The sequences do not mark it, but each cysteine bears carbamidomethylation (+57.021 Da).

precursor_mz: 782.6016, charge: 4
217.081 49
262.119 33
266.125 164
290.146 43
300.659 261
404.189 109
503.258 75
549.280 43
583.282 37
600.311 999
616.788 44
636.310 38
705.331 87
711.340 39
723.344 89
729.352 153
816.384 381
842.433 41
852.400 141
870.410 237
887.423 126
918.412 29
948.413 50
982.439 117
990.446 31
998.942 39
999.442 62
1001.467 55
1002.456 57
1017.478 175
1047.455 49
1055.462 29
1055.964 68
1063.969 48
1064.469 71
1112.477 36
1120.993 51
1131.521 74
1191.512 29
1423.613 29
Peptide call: AGHPSVSSFFNTDETKEEYNASEPVNDR, very strong, 99%
Mods: none; Elemental formula: C133H195N37O51; Error: -0.9 ppm; Share of listed intensity explained: 96%; Observed mass: 3126.377 Da
Ion assignments:
| m/z | ion |
|---|---|
| 600.31 | y5 |
| 816.38 | y7 |
| 300.66 | y5^2 |
| 870.41 | b9 |
| 1017.48 | b10 |
| 266.13 | b3 |
| 729.35 | y6 |
| 852.40 | b9-18 |
| 887.42 | y8 |
| 982.44 | b18^2 |
| 404.19 | y3 |
| 723.34 | b8 |
| 705.33 | b8-18 |
| 503.26 | y4 |
| 1131.52 | b11 |
| 1064.47 | b19^2 13C |
| 1055.96 | y18^2 |
| 999.44 | y17^2 13C |
| 1001.47 | y9 |
| 1120.99 | b20^2 |
| 948.41 | y16^2 |
| 217.08 | TD internal |
| 1047.46 | y18-17^2 |
| 1063.97 | b19^2 |
| 616.79 | b12^2 |
| 549.28 | b6 |
| 290.15 | y2 |
| 998.94 | y17^2 |
| 711.34 | y6-18 |
| 636.31 | b7 |
| 583.28 | y5-17 |
| 1112.48 | b20-17^2 |
| 262.12 | FN internal |
| 1191.51 | b22-17^2 |
| 1055.46 | b19-17^2 |

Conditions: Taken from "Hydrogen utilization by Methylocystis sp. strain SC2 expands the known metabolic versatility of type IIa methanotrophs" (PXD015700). The sample was taken from Methylocystis hydrogenophila. Sample details: strain: SC2; material: cells. The peptides result from digestion with trypsin. Run on Q Exactive.